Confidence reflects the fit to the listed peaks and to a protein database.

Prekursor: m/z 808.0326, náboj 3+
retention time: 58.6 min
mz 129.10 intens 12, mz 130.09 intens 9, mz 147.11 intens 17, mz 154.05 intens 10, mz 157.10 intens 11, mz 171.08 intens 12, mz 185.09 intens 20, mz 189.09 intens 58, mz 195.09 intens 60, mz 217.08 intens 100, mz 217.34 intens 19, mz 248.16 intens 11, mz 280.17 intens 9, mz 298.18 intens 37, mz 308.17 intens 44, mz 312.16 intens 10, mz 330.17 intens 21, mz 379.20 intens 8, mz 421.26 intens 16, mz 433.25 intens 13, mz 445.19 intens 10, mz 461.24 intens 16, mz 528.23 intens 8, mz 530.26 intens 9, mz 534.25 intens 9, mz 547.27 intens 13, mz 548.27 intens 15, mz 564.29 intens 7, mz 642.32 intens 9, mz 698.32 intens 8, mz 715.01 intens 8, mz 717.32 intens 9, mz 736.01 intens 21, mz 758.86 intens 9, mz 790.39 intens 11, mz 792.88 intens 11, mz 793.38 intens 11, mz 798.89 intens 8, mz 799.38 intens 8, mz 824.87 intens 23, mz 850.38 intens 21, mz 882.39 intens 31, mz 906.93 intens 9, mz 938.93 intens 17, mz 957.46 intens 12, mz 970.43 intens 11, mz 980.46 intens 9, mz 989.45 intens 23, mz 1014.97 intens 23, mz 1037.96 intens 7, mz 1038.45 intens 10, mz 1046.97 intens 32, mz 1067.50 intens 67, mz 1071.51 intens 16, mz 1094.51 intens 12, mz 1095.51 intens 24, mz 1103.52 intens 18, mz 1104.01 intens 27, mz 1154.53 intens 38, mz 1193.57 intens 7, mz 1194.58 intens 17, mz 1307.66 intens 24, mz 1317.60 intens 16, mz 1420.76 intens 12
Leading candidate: SELDTIDSQHRM[+15.9949]QEDIEMTK
Match probability: 95%
Modifications: oxidation on M12
Chemical formula: C97H160N28O40S2
Monoisotopic mass: 2421.0788 Da
Error: -1.2 ppm
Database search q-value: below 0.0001
Measured neutral mass: 2421.076 Da
Peak labels:
129.10,y_1-H2O
130.09,y_1-NH3
147.11,y_1
189.09,a_2
217.08,b_2
248.16,y_2
312.16,b_3-H2O
330.17,b_3
379.20,y_3
445.19,b_4
528.23,b_5-H2O
698.32,y_17³⁺
717.32,y_11²⁺
736.01,y_18³⁺
792.88,y_13-CH4SO²⁺
793.38,y_13-CH4SO²⁺ iso1
824.87,y_13²⁺
850.38,y_14-CH4SO²⁺
882.39,y_14²⁺
906.93,y_15-CH4SO²⁺
938.93,y_15²⁺
989.45,b_9
1014.97,y_17-CH4SO²⁺
1037.96,y_17-H2O²⁺
1038.45,y_17-NH3²⁺
1046.97,y_17²⁺
1071.51,y_18-CH4SO²⁺
1094.51,y_18-H2O²⁺
1103.52,y_18²⁺
1104.01,y_18²⁺ iso1

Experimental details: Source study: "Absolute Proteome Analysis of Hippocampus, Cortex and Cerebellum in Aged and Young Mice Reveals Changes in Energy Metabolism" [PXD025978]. Sample species: Mus musculus. Sample conditions: strain: C57BL/10J; extract: SDS lysate, MED FASP LysC and trypsin digest. Proteins were proteolysed with trypsin. Fragmentation: HCD; instrument: Q Exactive HF.